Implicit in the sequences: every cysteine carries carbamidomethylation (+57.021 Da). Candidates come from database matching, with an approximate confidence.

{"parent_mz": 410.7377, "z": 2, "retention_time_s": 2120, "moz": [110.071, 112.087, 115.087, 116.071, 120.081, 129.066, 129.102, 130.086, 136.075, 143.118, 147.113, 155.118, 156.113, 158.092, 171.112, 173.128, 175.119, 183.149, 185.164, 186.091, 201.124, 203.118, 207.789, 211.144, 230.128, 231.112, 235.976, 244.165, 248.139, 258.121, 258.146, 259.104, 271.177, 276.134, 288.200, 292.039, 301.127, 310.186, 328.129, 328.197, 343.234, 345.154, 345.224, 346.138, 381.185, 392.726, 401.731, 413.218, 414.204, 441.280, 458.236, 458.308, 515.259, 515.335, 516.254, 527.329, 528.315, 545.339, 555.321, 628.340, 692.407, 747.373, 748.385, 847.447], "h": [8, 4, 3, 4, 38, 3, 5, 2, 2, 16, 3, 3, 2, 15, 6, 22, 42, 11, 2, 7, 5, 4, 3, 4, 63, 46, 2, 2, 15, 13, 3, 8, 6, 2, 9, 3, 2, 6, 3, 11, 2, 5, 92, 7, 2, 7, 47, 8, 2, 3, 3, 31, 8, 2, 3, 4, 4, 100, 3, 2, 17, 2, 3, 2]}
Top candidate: QFSLGLR (0.99)
Mods: none
Monoisotopic mass: 819.4603 Da
Mass error: +0.7 ppm
Intensity explained: 70%
Measured neutral mass: 819.461 Da
Residues whose order the peaks leave open: none
Peak assignments:
y1: 175.12
y2: 288.20
y3: 345.22
y4: 458.31
y5: 545.34
y6: 692.41
b2: 276.13
y1-NH3: 158.09
y2-NH3: 271.18
y3-NH3: 328.20
y4-NH3: 441.28
y5-H2O: 527.33
y5-NH3: 528.32
b2-H2O: 258.12
b2-NH3: 259.10
b3-H2O: 345.15
b3-NH3: 346.14
b4-H2O: 458.24
b5-H2O: 515.26
b6-H2O: 628.34
a2: 248.14
p-H2O²⁺: 401.73
int(LG-CO): 143.12
int(LG): 171.11
int(SL-CO): 173.13
int(SL): 201.12
int(SLG): 258.15
imm. R-NH3: 112.09
imm. F: 120.08

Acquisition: The proteins had been digested by trypsin. MS/MS on Q Exactive, fragmentation by HCD.